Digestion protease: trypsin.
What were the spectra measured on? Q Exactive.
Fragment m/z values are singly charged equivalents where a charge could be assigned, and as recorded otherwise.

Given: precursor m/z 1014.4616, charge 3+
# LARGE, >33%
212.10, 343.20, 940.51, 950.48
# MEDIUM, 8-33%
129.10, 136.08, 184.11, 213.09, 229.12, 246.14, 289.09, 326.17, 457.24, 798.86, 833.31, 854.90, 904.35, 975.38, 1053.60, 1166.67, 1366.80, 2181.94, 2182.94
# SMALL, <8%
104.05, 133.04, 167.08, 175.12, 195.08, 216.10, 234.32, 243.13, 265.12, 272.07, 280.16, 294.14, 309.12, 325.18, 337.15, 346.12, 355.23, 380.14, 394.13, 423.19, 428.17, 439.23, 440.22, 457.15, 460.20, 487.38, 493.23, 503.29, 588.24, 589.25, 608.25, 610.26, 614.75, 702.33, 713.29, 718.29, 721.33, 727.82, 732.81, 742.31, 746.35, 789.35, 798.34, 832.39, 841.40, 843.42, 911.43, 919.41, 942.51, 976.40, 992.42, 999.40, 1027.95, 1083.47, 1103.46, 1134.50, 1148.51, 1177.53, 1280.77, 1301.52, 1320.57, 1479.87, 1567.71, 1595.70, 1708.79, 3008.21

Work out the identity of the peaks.
246.14 (y2+), 343.20 (y3+), 457.24 (y4+), 746.35 (y7+), 460.20 (b4+), 589.25 (b5+), 718.29 (b6+), 833.31 (b7+), 904.35 (b8+), 975.38 (b9+), 1595.70 (b14+), 1708.79 (b15+), 854.90 (b15++), 919.41 (b16++), 2182.94 (b19+), 1148.51 (b20++), 229.12 (y2-NH3+), 325.18 (y3-H2O+), 326.17 (y3-NH3+), 439.23 (y4-H2O+), 440.22 (y4-NH3+), 732.81 (b13-H2O++), 789.35 (b14-H2O++), 1083.47 (b19-NH3++), 1567.71 (a14+), 346.12 (internal C(+57.02)QG), 380.14 (internal DTY), 493.23 (internal DTYI), 104.05 (imm. M), 133.04 (imm. C(cam)), 136.08 (imm. Y)

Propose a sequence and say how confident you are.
{"KSEDEEDAAKDTYIIEC(+57.02)QGIGMTNPNL": 0.99}

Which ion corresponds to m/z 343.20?
At m/z 343.20: y3+, corresponding to the last 3 residues (PNL), charge 1+.

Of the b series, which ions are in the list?
b4, b5, b6, b7, b8, b9, b14, b15, b16, b19 and b20.

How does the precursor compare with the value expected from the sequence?
The theoretical value, m/z 1014.4620, yields a relative error of -0.4 ppm.

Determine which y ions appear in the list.
y2, y3, y4 and y7.